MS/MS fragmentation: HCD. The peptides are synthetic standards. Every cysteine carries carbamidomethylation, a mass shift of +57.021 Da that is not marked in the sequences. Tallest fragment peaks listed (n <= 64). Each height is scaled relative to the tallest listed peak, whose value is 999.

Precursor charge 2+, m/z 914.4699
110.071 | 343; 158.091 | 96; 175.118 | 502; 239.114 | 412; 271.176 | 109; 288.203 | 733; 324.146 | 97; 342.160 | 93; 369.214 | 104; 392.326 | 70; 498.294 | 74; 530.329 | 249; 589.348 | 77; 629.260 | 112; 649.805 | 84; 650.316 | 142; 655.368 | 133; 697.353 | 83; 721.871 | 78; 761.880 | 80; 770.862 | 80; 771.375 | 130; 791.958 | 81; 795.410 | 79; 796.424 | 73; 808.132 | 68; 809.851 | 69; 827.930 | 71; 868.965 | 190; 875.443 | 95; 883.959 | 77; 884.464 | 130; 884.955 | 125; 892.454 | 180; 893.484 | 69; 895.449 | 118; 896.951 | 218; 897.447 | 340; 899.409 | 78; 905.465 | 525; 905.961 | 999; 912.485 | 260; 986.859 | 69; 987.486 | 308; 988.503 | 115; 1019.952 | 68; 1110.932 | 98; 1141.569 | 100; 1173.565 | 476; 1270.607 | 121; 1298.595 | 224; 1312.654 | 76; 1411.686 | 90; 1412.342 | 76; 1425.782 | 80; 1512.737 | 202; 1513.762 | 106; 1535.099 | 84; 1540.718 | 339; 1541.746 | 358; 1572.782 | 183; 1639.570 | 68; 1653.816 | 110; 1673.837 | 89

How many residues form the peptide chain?
Residue count: 14.

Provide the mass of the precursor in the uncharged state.
Neutral mass = 2 × (m/z − 1.00728) = 1826.925 Da.

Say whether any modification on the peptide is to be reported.
None to report.

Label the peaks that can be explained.
| m/z | ion |
|---|---|
| 175.118 | y1+ +R |
| 288.203 | y2+ +L |
| 530.329 | y4+ +IE |
| 987.486 | y8+ |
| 1173.565 | y9+ +W |
| 721.871 | y11++ +LR |
| 795.410 | y12++ +F |
| 239.114 | b2+ +HT |
| 655.368 | b5+ +FLR |
| 912.485 | b7+ +WA |
| 1298.595 | b10+ +PCE |
| 649.805 | b10++ |
| 1411.686 | b11+ +I |
| 1540.718 | b12+ +E |
| 770.862 | b12++ |
| 1653.816 | b13+ +L |
| 158.091 | y1-NH3+ |
| 271.176 | y2-NH3+ |
| 899.409 | y7-NH3+ |
| 1312.654 | y10-NH3+ |
| 1572.782 | y12-NH3+ |
| 1673.837 | y13-NH3+ |
| 895.449 | b7-NH3+ |
| 697.353 | b11-H2O++ |
| 761.880 | b12-H2O++ |
| 1270.607 | a10+ |
| 1512.737 | a12+ |
| 905.465 | precursor-H2O++ |
| 905.961 | precursor-NH3++ |
| 629.260 | int(PCEIE) |
| 110.071 | immonium H |

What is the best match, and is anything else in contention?
HTFLRWAPCEIELR - 99%